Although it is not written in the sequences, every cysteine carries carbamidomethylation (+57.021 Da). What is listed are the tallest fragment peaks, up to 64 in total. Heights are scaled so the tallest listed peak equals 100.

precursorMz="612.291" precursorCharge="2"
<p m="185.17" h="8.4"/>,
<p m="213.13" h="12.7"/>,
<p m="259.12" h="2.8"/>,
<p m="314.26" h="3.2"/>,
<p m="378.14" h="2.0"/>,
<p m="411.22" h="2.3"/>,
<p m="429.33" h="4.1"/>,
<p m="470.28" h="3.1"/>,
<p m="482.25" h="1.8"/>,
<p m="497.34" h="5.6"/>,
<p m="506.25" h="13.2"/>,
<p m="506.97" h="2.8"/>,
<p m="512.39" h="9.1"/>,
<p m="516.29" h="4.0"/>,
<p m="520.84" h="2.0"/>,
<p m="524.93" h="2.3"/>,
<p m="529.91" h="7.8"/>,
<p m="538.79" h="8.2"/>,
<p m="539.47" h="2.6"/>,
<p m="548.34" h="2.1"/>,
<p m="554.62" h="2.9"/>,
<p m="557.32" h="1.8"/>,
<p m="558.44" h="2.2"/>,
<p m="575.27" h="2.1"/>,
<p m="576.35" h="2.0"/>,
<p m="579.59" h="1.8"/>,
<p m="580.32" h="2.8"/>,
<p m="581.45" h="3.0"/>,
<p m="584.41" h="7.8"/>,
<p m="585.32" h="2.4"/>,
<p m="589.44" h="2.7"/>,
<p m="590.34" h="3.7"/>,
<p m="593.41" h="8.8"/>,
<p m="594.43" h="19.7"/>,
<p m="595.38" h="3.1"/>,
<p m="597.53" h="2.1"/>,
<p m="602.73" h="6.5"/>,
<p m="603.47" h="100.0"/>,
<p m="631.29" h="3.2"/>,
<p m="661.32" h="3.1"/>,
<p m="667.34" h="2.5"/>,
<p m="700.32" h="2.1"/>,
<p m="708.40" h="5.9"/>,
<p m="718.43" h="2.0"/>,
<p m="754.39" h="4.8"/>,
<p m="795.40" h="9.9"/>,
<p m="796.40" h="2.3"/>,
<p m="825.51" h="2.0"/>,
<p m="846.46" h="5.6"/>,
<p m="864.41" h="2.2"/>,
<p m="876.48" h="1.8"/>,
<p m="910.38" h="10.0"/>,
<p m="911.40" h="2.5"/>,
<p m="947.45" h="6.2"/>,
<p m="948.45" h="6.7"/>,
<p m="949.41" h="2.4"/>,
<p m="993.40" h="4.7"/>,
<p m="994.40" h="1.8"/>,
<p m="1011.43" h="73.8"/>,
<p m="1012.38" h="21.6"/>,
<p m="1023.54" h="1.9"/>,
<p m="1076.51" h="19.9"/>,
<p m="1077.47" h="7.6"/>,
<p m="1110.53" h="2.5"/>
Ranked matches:
  IVTDSDSKTEE: very high, 99%
Matched intensity: 73%
Cleavages seen: 10 of 10
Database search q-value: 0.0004
Observed mass: 1222.567 Da
Order not fixed by the main ion series: none
Peak labels: precursor-H2O²⁺ at 603.47; y9 at 1011.43; y9 M+1 at 1012.38; b10 at 1076.51; y4 at 506.25; b2 at 213.13; y8 at 910.38; y7 at 795.40; y5 at 593.41; a2 at 185.17; b10²⁺ at 538.79; b10 M+1 at 1077.47; b9 at 947.45; y6 at 708.40; b8 at 846.46; y9-H2O at 993.40; b4 at 429.33; b5 at 516.29; b3 at 314.26; b6 at 631.29; y2-H2O at 259.12; y8 M+1 at 911.40; y10 at 1110.53; y7 M+1 at 796.40; b4-H2O at 411.22; b7-H2O at 700.32; y5-H2O at 575.27; b7 at 718.43; y3 at 378.14

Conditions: Sample conditions: run type: standard; material: synthetic tryptic peptide pool. For these measurements the instrument was Orbitrap Fusion ETD and fragmentation was done by CID. Fragment masses are of low resolution, good to about 0.5 m/z. The peptides are synthetic standards.